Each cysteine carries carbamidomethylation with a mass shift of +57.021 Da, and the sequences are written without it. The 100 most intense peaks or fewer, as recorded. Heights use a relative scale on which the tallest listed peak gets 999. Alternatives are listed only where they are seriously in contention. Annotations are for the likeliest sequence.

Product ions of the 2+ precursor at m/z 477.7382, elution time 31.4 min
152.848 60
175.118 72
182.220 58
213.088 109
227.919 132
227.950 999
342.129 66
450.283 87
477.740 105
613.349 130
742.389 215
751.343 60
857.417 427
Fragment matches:
* 175.118 = y1
* 213.088 = b2
* 342.129 = b3
* 450.283 = y3
* 477.740 = p 2+
* 613.349 = y4
* 742.389 = y5
* 857.417 = y6
Candidates: {"PDEYFKR": "99%"}
Molecular formula: C44H63N11O13
Monoisotopic mass: 953.4607 Da
Matched intensity: 48%
Bond coverage: 5 of 6
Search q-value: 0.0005
Neutral mass: 953.462 Da
Order taken from the database: F5-K6

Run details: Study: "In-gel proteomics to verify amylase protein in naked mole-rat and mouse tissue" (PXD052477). Species in the dataset: Mus musculus and Heterocephalus glaber. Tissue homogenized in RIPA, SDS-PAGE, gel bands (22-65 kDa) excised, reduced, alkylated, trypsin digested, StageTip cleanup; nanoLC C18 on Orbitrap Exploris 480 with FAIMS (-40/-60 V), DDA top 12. enzyme=trypsin. Measured on Orbitrap Exploris 480 (HCD).